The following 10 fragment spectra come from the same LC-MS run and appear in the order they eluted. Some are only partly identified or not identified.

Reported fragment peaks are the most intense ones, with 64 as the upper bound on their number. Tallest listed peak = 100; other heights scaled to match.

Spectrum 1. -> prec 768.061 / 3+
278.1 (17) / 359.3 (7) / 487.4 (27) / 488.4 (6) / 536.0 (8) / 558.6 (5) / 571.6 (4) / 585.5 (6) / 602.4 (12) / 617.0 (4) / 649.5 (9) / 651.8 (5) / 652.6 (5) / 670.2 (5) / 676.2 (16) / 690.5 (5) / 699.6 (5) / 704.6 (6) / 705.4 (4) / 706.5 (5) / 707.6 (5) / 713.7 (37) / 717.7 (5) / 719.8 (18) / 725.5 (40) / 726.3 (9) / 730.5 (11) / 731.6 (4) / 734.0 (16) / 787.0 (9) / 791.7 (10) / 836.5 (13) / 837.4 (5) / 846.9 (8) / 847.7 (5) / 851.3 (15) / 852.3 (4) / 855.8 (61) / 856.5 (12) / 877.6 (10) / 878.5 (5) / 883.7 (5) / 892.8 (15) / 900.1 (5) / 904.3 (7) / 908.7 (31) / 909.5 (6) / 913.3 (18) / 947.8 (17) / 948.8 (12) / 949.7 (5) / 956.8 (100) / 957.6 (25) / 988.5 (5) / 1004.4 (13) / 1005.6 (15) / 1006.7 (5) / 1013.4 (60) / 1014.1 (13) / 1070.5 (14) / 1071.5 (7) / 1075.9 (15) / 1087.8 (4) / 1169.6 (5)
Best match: YNISDSRPHVQQFQN(deam)AIRK
How sure: probable
Peak labels: 956.8 = y16^2+, 855.8 = y14^2+, 1013.4 = y17^2+, 713.7 = b12^2+ or y18^3+, 908.7 = b15^2+, 487.4 = y4, 719.8 = b18^3+, 913.3 = y15^2+, 278.1 = b2, 734.0 = y12^2+, 851.3 = b14^2+, 1005.6 = y8, 1070.5 = b9 or y18^2+, 836.5 = b7, 602.4 = y5, 730.5 = y6, 877.6 = y7, 649.5 = b11^2+, 787.0 = b13^2+, 488.4 = y4 iso1, 837.4 = b7 iso1, 1006.7 = y8 iso1, 1169.6 = b10, 878.5 = y7 iso1, 988.5 = y8-NH3, 617.0 = y10^2+, 731.6 = y6 iso1

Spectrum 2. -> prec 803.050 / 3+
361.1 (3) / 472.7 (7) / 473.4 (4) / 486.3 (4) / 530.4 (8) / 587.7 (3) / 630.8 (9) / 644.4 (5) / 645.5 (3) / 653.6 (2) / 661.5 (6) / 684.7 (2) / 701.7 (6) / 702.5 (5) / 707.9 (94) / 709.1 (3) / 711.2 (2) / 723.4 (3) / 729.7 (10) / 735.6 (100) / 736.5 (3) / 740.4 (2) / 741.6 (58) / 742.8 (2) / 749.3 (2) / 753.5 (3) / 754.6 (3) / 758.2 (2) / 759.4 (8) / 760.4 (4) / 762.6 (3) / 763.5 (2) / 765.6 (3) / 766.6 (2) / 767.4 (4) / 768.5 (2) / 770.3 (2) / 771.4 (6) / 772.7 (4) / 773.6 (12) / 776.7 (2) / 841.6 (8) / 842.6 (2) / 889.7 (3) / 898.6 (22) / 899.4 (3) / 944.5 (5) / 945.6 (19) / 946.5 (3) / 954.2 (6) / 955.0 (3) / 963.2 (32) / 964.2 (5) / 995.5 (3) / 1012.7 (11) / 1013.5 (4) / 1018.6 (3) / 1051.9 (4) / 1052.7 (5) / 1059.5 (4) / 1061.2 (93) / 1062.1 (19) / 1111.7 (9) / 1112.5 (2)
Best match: ANTPVENSSSVFDN(deam)GKDSAPLTR
How sure: probable
Peak labels: 735.6 = y21-H2O^3+, 707.9 = y20^3+, 1061.2 = y20^2+, 741.6 = y21^3+, 963.2 = y18^2+, 898.6 = y17^2+, 1012.7 = y19^2+, 1111.7 = y21^2+, 530.4 = y10^2+, 841.6 = y16^2+, 759.4 = y7, 661.5 = y12^2+, 944.5 = y9, 644.4 = y6, 760.4 = y7 iso1, 486.3 = y4, 1059.5 = y10, 645.5 = y6 iso1

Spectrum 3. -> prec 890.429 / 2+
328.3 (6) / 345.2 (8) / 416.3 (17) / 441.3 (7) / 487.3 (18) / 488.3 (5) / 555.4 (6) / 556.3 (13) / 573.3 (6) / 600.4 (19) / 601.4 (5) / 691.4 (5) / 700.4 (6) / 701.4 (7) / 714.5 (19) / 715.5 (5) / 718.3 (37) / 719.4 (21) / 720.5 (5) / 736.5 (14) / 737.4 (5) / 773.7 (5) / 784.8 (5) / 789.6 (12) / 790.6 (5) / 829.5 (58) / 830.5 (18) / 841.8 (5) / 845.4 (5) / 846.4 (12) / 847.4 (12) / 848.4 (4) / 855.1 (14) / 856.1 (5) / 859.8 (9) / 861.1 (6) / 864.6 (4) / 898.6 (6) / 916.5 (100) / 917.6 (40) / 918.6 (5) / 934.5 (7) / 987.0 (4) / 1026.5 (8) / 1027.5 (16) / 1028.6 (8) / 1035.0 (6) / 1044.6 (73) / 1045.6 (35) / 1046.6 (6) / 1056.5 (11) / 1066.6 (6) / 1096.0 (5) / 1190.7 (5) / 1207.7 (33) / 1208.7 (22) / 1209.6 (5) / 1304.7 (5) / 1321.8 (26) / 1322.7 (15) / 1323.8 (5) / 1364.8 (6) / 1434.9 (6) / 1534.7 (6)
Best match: ESELNYQSN(deam)NLAAVAR
How sure: likely
Next best: ESELNYQSNN(deam)LAAVAR [unlikely]
Peak labels (best match): 916.5 = y9, 1044.6 = y10, 829.5 = y8, 917.6 = y9 iso1, 718.3 = b6-H2O, 1045.6 = y10 iso1, 1207.7 = y11, 1321.8 = y12, 1208.7 = y11 iso1, 714.5 = y7, 600.4 = y6, 830.5 = y8 iso1, 487.3 = y5, 416.3 = y4, 1027.5 = y10-NH3, 1322.7 = y12 iso1, 736.5 = b6, 556.3 = b5-NH3, 846.4 = b7-H2O, 345.2 = y3, 1028.6 = y10-NH3 iso1, 1026.5 = y10-H2O, 441.3 = b4-H2O, 934.5 = b8-NH3, 573.3 = b5, 898.6 = y9-H2O, 1066.6 = b9, 555.4 = b5-H2O, 1534.7 = b14, 1434.9 = y13, 1304.7 = y12-NH3, 1190.7 = y11-NH3, 715.5 = y7 iso1, 737.4 = b6 iso1, 601.4 = y6 iso1, 488.3 = y5 iso1

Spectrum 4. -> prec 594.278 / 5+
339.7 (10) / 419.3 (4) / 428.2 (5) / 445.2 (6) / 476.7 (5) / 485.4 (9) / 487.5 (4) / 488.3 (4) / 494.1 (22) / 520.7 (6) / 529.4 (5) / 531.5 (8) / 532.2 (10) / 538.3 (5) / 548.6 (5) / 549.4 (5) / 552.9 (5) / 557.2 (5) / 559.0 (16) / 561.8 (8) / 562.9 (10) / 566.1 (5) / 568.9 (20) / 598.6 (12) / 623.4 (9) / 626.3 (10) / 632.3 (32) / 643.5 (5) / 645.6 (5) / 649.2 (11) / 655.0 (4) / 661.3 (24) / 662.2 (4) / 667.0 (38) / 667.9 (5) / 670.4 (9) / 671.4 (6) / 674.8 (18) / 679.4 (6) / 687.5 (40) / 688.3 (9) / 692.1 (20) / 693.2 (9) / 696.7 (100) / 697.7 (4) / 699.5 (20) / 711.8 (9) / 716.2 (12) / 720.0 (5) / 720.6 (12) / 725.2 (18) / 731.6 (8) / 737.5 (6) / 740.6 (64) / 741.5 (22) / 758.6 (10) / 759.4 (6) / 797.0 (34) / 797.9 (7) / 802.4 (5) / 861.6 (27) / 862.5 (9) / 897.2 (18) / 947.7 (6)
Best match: AN(deam)SDKELNNSTAEIFSEAHDDFVEKR
How sure: possible
Next best: ANSDKELNN(deam)STAEIFSEAHDDFVEKR [unlikely]; ANSDKELN(deam)NSTAEIFSEAHDDFVEKR [unlikely]
Peak labels (best match): 740.6 = y12^2+, 687.5 = b19^3+, 667.0 = y11^2+, 797.0 = y13^2+, 632.3 = y16^3+, 861.6 = y14^2+, 661.3 = y17^3+ or y5-NH3, 897.2 = y15^2+, 559.0 = y9^2+, 598.6 = y15^3+, 339.7 = y5^2+, 688.3 = b13^2+, 531.5 = y4, 947.7 = y16^2+

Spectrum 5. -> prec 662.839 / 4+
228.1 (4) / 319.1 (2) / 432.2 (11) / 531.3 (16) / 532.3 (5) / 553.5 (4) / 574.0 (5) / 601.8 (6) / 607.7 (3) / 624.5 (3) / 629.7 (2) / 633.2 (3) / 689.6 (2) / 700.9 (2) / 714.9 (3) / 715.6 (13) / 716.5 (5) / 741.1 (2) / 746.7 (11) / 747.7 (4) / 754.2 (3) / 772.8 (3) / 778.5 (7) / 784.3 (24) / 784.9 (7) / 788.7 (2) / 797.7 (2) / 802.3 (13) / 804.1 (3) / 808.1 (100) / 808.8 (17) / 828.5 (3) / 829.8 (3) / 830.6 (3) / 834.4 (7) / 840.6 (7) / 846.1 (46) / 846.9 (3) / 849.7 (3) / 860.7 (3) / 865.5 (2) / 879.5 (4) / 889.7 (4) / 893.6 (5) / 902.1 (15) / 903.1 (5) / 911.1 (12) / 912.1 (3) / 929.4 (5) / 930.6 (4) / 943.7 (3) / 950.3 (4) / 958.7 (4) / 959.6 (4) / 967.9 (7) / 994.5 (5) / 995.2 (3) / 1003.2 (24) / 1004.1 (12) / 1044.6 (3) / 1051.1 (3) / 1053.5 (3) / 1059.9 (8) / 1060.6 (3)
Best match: INALNEHQLSTHDMN(deam)TLALVIDGK
How sure: possible
Next best: INALN(deam)EHQLSTHDMNTLALVIDGK [unlikely]; INALNEHQ(deam)LSTHDMNTLALVIDGK [unlikely]; IN(deam)ALNEHQLSTHDMNTLALVIDGK [unlikely]
Peak labels (best match): 808.1 = y22^3+, 846.1 = y23^3+, 784.3 = y21^3+, 1003.2 = b18^2+, 808.8 = y15^2+, 531.3 = y5, 902.1 = b16-H2O^2+, 715.6 = y7, 911.1 = b16^2+, 746.7 = y20^3+, 432.2 = y4, 716.5 = y7 iso1, 532.3 = y5 iso1, 228.1 = b2, 828.5 = y8, 1044.6 = y10, 319.1 = y3

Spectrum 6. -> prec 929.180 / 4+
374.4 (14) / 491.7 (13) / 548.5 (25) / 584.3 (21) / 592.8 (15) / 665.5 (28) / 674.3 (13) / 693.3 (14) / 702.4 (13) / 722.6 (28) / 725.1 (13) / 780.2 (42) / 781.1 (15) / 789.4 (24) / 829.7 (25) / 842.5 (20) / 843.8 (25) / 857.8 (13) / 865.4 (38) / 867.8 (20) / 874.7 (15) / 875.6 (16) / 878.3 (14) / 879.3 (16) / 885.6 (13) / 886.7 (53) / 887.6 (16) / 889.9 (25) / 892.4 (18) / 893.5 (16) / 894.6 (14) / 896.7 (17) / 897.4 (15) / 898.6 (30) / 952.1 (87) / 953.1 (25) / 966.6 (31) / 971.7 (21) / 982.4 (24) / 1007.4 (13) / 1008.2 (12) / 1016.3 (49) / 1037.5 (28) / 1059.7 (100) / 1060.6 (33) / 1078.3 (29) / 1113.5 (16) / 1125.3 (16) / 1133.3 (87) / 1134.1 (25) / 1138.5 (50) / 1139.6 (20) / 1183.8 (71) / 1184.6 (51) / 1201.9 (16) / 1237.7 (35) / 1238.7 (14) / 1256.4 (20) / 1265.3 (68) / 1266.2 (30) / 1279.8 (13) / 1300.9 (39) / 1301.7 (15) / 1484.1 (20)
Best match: HSADSTNEASLAYTFSQMNVDNPNELEPQHPLR via the M+1 peak
How sure: probable
Peak labels: 1059.7 = y18^2+, 1133.3 = y19^2+, 952.1 = y16^2+, 1183.8 = y20^2+, 1265.3 = y21^2+, 886.7 = y15^2+, 1184.6 = b12, 1016.3 = y17^2+, 780.2 = y13^2+, 1300.9 = y22^2+, 1078.3 = b20^2+, 665.5 = y11^2+ or b13-H2O^2+, 722.6 = y12^2+, 829.7 = y14^2+, 982.4 = b10-H2O, 971.7 = b18^2+ or y8-H2O, 867.8 = y22^3+, 1484.1 = b27^2+, 1113.5 = b11, 592.8 = b12^2+, 374.4 = y6^2+, 674.3 = b13^2+, 725.1 = b14^2+

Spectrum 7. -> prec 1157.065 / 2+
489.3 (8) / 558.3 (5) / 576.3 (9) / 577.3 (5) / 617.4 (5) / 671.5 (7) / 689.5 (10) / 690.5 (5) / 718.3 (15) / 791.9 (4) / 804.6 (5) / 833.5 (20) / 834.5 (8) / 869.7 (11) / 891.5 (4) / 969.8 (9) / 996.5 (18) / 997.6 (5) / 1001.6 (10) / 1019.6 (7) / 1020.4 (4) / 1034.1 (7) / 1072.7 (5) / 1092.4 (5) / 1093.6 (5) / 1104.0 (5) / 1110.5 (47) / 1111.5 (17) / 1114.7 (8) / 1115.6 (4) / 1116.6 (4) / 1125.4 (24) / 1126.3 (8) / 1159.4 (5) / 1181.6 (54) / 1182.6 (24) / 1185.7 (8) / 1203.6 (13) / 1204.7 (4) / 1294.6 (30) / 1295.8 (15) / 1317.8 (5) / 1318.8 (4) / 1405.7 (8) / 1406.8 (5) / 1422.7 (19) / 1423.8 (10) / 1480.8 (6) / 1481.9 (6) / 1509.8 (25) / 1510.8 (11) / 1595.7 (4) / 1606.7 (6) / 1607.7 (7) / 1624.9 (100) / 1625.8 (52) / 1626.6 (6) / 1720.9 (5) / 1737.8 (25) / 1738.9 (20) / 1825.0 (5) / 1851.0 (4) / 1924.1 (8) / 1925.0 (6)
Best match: VFESLIN(deam)SQLANYDTQVQDK
How sure: confident
Peak labels: 1624.9 = y14, 1181.6 = y10, 1625.8 = y14 iso1, 1110.5 = y9, 1294.6 = y11, 1737.8 = y15, 1509.8 = y13, 1182.6 = y10 iso1, 1738.9 = y15 iso1, 833.5 = y7, 1422.7 = y12, 996.5 = y8, 1111.5 = y9 iso1, 718.3 = y6, 1295.8 = y11 iso1, 1203.6 = b11, 1510.8 = y13 iso1, 869.7 = y15^2+, 689.5 = b6, 1001.6 = b9-H2O, 1423.8 = y12 iso1, 576.3 = b5, 969.8 = y17^2+, 489.3 = y4, 834.5 = y7 iso1, 1405.7 = y12-NH3, 1185.7 = b11-H2O, 1114.7 = b10-H2O, 1924.1 = b17, 671.5 = b6-H2O, 1034.1 = y18^2+, 1607.7 = y14-NH3, 1019.6 = b9, 1480.8 = b13, 1481.9 = b13 iso1, 1925.0 = b17 iso1, 1720.9 = y15-NH3, 1317.8 = b12, 1825.0 = b16, 997.6 = y8 iso1, 1093.6 = y9-NH3, 690.5 = b6 iso1, 558.3 = b5-H2O, 804.6 = b7, 617.4 = y5, 577.3 = b5 iso1, 1092.4 = y9-H2O, 1406.8 = y12-NH3 iso1, 891.5 = b8, 1204.7 = b11 iso1, 1020.4 = b9 iso1, 1318.8 = b12 iso1, 1595.7 = b14, 1851.0 = y16

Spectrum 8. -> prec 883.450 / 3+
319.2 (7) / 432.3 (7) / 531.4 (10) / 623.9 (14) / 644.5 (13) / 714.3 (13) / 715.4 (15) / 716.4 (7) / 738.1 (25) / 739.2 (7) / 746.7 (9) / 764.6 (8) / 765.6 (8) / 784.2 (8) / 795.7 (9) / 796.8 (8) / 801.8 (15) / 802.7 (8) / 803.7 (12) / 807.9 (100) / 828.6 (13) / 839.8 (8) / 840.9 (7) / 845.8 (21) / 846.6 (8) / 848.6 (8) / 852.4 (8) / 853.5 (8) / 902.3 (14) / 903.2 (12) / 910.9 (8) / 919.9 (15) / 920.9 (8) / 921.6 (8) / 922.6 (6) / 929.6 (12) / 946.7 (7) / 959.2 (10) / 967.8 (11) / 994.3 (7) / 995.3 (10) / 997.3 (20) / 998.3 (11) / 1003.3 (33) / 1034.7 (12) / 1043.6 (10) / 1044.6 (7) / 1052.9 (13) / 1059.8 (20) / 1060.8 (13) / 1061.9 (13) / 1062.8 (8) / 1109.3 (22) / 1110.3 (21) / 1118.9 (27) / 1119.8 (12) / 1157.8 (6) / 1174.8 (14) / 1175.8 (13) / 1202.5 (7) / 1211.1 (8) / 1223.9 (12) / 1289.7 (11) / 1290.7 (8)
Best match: INALN(deam)EHQLSTHDMNTLALVIDGK
How sure: possible
Next best: INALNEHQ(deam)LSTHDMNTLALVIDGK [possible]
Peak labels (best match): 807.9 = y15^2+ or y22^3+, 1003.3 = b18^2+, 738.1 = b13^2+, 1109.3 = b20^2+, 1059.8 = b19^2+, 997.3 = y18^2+, 715.4 = y7, 1174.8 = y11, 714.3 = y13^2+, 644.5 = y6, 828.6 = y8, 803.7 = b14^2+, 1034.7 = b9, 929.6 = y9, 1289.7 = y12, 967.8 = b17^2+, 1043.6 = y10, 531.4 = y5, 746.7 = y20^3+, 784.2 = y21^3+, 764.6 = y14^2+, 1290.7 = y12 iso1, 921.6 = b8, 910.9 = b16^2+, 1211.1 = y22^2+, 1044.6 = y10 iso1, 716.4 = y7 iso1, 432.3 = y4, 319.2 = y3

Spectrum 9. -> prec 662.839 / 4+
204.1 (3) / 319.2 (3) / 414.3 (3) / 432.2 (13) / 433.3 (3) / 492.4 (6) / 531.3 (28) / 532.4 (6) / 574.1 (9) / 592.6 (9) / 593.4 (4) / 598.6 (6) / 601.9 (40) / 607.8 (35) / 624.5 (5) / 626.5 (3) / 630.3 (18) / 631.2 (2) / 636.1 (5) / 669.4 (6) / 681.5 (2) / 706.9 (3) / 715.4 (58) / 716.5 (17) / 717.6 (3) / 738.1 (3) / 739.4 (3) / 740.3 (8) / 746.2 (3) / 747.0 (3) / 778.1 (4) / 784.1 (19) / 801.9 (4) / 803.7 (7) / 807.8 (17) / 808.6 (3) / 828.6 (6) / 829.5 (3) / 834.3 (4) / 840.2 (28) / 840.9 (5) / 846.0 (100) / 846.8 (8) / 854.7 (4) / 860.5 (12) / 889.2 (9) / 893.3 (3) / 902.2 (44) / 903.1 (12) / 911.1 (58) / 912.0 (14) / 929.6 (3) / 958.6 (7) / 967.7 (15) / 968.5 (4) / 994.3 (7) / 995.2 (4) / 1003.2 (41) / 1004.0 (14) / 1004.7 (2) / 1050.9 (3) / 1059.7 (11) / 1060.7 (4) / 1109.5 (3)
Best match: IN(deam)ALNEHQLSTHDMNTLALVIDGK
How sure: possible
Next best: INALN(deam)EHQLSTHDMNTLALVIDGK [unlikely]; INALNEHQ(deam)LSTHDMNTLALVIDGK [unlikely]
Peak labels (best match): 846.0 = y23^3+, 715.4 = y7, 911.1 = b16^2+, 902.2 = b16-H2O^2+, 1003.2 = b18^2+, 607.8 = b16^3+, 531.3 = y5, 784.1 = y21^3+, 807.8 = y15^2+ or y22^3+, 716.5 = y7 iso1, 967.7 = b17^2+, 432.2 = y4, 860.5 = b15^2+, 1059.7 = b19^2+, 574.1 = b15^3+, 532.4 = y5 iso1, 828.6 = y8, 738.1 = b13^2+, 414.3 = y4-H2O, 204.1 = y2, 319.2 = y3, 829.5 = y8 iso1, 433.3 = y4 iso1, 929.6 = y9

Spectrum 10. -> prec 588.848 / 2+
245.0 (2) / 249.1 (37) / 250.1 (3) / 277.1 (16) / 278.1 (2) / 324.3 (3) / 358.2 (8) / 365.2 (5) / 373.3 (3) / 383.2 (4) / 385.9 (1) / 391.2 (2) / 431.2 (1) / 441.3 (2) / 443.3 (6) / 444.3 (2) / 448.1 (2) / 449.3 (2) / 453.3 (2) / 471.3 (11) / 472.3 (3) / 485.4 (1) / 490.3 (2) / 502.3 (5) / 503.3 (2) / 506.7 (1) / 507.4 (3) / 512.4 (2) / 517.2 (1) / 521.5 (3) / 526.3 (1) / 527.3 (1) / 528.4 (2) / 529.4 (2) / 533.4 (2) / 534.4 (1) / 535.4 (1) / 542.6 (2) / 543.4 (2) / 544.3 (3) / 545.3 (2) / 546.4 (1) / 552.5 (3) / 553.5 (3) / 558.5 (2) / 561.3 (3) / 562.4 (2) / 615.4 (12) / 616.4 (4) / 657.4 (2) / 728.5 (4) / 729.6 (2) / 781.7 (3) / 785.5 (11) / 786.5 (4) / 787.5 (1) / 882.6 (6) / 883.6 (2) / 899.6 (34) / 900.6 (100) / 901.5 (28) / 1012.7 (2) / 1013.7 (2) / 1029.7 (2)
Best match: YIN(deam)GLIELIK
How sure: likely
Peak labels: 900.6 = y8, 249.1 = a2, 899.6 = b8-H2O, 901.5 = y8 iso1, 277.1 = b2, 615.4 = y5, 785.5 = y7, 882.6 = y8-H2O, 502.3 = y4, 616.4 = y5 iso1, 728.5 = y6, 507.4 = y9^2+, 544.3 = b5-H2O, 373.3 = y3, 1013.7 = y9, 1012.7 = b9-H2O, 449.3 = b4, 729.6 = y6 iso1, 503.3 = y4 iso1

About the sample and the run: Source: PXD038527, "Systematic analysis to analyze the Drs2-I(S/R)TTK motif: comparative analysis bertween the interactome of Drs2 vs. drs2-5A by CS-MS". Taxonomy: Saccharomyces cerevisiae. The study examines which proteins bind the ISTTK motif in the N-terminal tail of the yeast flippase Drs2. GFP pull-downs after in vivo DSSO crosslinking compare the interactome of Drs2-GFP with that of the drs2-5A-GFP mutant (ISTTK replaced by AAAAA). Sample conditions: material: cells; treatment: DSSO crosslinking 2.5 mM; extract: GFP-Trap pull-down. The sample was digested using trypsin. The peptide ions were fragmented by CID; the mass spectrometer was LTQ Orbitrap Velos. MS2 resolution: low (0.5 m/z tolerance).